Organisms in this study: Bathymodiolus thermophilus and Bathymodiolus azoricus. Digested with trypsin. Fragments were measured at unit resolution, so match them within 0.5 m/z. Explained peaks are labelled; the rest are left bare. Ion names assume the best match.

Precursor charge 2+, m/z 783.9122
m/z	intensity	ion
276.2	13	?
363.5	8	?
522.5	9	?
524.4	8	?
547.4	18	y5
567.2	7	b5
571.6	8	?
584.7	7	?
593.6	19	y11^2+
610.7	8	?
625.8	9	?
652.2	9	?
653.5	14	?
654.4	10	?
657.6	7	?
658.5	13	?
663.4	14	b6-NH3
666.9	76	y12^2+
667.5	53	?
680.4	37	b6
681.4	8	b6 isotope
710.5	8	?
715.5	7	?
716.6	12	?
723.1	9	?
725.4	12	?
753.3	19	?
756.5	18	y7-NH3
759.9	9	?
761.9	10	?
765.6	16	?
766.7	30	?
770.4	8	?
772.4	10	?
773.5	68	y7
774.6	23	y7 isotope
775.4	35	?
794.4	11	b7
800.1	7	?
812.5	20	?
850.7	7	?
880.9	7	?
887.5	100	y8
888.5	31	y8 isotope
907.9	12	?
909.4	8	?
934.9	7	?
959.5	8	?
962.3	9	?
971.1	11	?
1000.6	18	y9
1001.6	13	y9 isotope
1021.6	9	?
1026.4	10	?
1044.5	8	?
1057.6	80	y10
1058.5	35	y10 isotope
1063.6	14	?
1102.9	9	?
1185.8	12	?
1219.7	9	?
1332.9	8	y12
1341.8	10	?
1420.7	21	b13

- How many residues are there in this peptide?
  It has 14 residues.

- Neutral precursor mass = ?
  Neutral mass: 1565.810 Da; formula: (m/z − 1.00728) × 2.

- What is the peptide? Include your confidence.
  AYFQGINPESTLVK [near certain]

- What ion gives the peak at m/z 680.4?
  Ion: b6. m/z: 680.4. Corresponds to the first 6 residues (AYFQGI), charge 1+.

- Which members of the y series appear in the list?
  y5, y7, y8, y9, y10, y11 and y12.

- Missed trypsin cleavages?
  Zero.

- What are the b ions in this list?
  b5, b6, b7 and b13.